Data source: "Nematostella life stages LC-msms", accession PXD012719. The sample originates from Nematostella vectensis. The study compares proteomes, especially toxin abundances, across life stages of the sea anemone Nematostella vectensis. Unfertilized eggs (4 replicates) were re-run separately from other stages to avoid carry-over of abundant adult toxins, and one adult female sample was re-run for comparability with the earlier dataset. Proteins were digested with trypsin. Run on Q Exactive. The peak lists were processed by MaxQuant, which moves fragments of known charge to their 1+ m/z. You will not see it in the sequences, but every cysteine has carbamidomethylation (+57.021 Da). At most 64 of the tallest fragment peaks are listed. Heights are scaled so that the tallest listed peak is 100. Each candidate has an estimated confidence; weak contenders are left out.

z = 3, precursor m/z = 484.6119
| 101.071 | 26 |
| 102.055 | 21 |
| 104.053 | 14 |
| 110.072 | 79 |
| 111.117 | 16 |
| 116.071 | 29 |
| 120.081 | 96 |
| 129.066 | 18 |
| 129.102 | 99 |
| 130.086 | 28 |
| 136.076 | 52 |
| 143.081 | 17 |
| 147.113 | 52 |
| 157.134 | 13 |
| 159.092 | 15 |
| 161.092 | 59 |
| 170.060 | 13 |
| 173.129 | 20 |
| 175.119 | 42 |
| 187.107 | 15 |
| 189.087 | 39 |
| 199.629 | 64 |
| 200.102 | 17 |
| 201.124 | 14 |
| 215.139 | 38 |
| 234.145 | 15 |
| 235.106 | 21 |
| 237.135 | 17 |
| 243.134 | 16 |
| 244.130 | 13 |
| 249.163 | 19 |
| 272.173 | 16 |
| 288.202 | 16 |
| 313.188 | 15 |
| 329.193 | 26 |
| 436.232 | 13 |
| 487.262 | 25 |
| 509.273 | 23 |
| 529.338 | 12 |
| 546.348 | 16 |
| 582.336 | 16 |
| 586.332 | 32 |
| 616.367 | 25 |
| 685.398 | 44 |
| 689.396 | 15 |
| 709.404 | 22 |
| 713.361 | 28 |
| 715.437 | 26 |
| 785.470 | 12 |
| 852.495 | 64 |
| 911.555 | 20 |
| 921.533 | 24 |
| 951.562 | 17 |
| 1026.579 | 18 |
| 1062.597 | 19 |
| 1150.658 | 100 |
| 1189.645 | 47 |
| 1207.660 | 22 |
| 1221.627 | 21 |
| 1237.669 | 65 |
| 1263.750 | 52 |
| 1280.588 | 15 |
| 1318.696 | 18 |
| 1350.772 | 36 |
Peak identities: 147.11 -> y1, 529.34 -> y5, 616.37 -> y6, 715.44 -> y7, 852.50 -> y8, 951.56 -> y9, 1150.66 -> y11, 1263.75 -> y12, 1350.77 -> y13, 189.09 -> b2, 129.10 -> y1-H2O, 130.09 -> y1-NH3, 1062.60 -> y10-NH3, 161.09 -> a2, 313.19 -> int(IAQ), 436.23 -> int(AQVH), 101.07 -> Imm-Q, 110.07 -> Imm-H
Candidate: TSIAQVHVSPATIK
Confidence in the match: 99%
Runners-up: none
Formula: C64H110N18O20 | Explained intensity: 40% | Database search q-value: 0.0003 | Stretches of unproven order: A4-Q5, P10-I13